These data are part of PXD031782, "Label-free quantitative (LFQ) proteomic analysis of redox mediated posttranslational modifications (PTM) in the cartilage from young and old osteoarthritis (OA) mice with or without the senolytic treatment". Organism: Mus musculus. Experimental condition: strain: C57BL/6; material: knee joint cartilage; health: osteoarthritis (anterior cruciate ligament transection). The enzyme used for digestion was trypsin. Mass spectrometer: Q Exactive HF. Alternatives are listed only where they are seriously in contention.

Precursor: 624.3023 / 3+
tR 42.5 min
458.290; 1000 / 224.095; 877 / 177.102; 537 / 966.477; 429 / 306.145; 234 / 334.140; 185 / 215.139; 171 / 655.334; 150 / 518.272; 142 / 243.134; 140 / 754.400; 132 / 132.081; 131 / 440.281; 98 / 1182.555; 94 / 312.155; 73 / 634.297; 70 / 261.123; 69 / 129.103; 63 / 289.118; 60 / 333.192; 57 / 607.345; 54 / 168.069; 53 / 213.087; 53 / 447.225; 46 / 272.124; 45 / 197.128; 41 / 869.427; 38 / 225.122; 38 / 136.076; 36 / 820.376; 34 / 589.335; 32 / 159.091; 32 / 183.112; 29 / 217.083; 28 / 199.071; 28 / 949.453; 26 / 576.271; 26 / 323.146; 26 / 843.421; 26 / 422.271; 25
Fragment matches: 333.192 = y2 +WK, 518.272 = y4 +GQ, 655.334 = y5 +H, 754.400 = y6 +V, 869.427 = y7 +D, 966.477 = y8 +P, 1182.555 = y10 +SE, 334.140 = b2 +(cam)-FE, 447.225 = b3 +I, 576.271 = b4 +E, 129.103 = y1-H2O, 949.453 = y8-NH3, 177.102 = a1, 306.145 = a2, 312.155 = int PDV, 323.146 = int HGQ, 634.297 = int PDVHGQ, 159.091 = immonium W
Peptide: (cam)-FEIELSEPDVHGQWK [70%]
Precursor neutral mass: 1869.885 Da